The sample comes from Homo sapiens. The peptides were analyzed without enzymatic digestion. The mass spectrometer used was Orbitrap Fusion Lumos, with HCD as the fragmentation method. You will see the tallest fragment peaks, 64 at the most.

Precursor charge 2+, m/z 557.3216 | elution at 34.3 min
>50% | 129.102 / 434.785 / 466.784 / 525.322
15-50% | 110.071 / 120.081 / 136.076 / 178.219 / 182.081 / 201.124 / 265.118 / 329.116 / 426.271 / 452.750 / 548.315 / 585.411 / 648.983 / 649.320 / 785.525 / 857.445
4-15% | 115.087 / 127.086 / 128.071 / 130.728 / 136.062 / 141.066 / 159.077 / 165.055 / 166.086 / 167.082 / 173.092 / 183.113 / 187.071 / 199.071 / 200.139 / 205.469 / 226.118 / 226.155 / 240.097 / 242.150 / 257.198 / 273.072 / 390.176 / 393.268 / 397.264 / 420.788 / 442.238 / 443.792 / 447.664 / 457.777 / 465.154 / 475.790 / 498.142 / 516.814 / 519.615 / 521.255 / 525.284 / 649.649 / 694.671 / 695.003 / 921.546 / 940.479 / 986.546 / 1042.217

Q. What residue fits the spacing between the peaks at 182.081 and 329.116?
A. The peaks are 147.035 apart, matching methionine (M) with oxidation with residue mass 147.035.

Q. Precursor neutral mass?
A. That works out to 1112.629 Da: (m/z − 1.00728) × 2.

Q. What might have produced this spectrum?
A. KKKSISLM(ox)Y
Estimated probability: 0.99

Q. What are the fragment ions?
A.
  182.081 y1
  329.116 y2
  857.445 y7
  257.198 b2
  585.411 b5
  785.525 b7
  393.268 b7²⁺
  466.784 b8²⁺
  265.118 y2-CH4SO
  921.546 y8-CH4SO
  457.777 b8-H2O²⁺
  525.322 p-CH4SO²⁺
  548.315 p-H2O²⁺
  136.076 Y immonium

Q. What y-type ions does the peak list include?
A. y1, y2 and y7.

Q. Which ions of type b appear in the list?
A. b2, b5, b7 and b8.